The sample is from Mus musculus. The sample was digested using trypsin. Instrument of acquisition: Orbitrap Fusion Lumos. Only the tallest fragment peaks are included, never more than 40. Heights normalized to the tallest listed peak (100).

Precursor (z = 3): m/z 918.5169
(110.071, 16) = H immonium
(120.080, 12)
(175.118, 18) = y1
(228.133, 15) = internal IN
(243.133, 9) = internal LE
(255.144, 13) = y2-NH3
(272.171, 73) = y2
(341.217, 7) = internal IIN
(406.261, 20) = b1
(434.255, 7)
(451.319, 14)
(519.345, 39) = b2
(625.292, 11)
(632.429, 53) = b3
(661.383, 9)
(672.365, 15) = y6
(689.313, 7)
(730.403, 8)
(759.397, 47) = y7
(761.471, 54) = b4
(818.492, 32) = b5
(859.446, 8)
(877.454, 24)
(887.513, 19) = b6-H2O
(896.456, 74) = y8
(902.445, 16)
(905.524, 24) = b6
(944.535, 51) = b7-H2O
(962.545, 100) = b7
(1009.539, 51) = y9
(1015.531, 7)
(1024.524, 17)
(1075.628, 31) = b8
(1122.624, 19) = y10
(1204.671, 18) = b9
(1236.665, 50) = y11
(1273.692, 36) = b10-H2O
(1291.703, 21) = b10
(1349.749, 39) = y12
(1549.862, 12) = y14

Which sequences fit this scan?
[+304.2071]-TLLEGSGLESIINIIHSSLAEPR
Confidence in the match: secure
Other possibilities: none in contention
Likely co-fragmented peptide: [+304.2071]-EVQSEFIEVMNEIWANDQIR, charge 3, m/z 918.80; its peaks: b3 661.383, b5 877.454, y7 902.445, y8 1015.531, b6 1024.524